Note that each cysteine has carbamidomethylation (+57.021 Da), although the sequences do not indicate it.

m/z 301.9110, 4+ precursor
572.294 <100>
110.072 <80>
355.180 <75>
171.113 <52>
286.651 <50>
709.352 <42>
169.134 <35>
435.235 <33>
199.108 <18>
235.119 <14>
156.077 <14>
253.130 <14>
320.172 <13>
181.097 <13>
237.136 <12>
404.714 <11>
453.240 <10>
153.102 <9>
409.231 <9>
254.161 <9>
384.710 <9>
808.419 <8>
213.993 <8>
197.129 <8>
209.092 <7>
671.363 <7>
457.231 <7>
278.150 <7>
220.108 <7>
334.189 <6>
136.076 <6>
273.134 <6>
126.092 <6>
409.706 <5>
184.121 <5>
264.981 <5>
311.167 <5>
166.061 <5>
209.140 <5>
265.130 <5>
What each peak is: 156.077 = y1 +H | 253.130 = y2 +P | 409.231 = y3 +R | 572.294 = y4 +Y | 286.651 = y4(2+) | 709.352 = y5 +H | 355.180 = y5(2+) | 808.419 = y6 +V | 404.714 = y6(2+) | 453.240 = y7(2+) +P | 199.108 = b2 +TP | 235.119 = y2-H2O | 181.097 = b2-H2O | 171.113 = a2 | 169.134 = int. PV-CO | 197.129 = int. PV | 209.140 = int. VH-CO | 237.136 = int. VH | 254.161 = int. RP | 320.172 = int. YR | 334.189 = int. PVH | 435.235 = int. TPVH | 457.231 = int. HYR | 110.072 = immonium H | 136.076 = immonium Y
First choice: TPTPVHYRPH, probability 0.99
Calculated mass: 1203.6149 Da | Precursor mass error: +0.0 ppm | Explained intensity: 87% | Protein match: Large ribosomal subunit protein bL28m (MRPL28, Q13084) | Taxon: Homo sapiens | Residues the ladder does not order: T1-P2

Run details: The sample comes from Homo sapiens. The peptide ions were fragmented by HCD.